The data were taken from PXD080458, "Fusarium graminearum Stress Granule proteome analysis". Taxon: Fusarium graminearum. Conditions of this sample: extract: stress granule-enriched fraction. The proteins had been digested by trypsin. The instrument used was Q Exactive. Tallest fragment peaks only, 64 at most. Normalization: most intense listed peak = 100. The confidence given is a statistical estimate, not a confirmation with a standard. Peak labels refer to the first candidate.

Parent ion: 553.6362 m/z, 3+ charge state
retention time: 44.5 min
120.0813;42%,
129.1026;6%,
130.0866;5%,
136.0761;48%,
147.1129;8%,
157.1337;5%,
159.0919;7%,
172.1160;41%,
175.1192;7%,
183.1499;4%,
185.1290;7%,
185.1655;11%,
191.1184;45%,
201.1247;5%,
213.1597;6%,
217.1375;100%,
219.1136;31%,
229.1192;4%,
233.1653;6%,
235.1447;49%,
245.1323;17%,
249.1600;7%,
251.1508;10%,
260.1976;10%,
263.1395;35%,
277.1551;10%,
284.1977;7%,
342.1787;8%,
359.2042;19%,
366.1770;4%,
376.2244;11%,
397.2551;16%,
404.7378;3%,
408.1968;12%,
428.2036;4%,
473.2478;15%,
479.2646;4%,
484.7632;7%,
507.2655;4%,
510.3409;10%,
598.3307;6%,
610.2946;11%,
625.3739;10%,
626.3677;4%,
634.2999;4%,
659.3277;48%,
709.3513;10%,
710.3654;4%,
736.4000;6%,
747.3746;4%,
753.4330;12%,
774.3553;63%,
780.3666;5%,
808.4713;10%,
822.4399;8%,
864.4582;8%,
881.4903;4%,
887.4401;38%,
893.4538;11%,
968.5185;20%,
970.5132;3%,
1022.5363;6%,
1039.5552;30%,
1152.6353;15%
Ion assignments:
- y1 +K, 147.11
- y2 +L, 260.20
- y3 +H, 397.26
- y4 +L, 510.34
- y5 +D, 625.37
- y6 +Q, 753.43
- y7 +Q, 881.49
- y8 +S, 968.52
- y8^2+, 484.76
- y9 +A, 1039.56
- y10 +I, 1152.64
- b2 +MI, 245.13
- b3 +Y, 408.20
- b4 +V, 507.27
- y1-H2O, 129.10
- y1-NH3, 130.09
- y6-NH3, 736.40
- y7-NH3, 864.46
- y9-NH3, 1022.54
- a2, 217.14
- int. VIA, 284.20
- int. DLH, 366.18
- int. IYV, 376.22
- int. DLHL, 479.26
- immonium Y, 136.08
Suggested sequence: MIYVIASQQDLHLK, 99%
Modifications: none | Formula: C75H123N19O21S | Explained intensity: 38% | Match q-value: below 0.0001 | From protein: arginine--tRNA ligase (FUG_LOCUS323953, A0A4E9DTH3) | Location: 931-944 | Measured neutral mass: 1657.887 Da | Stretches of unproven order: M1-I2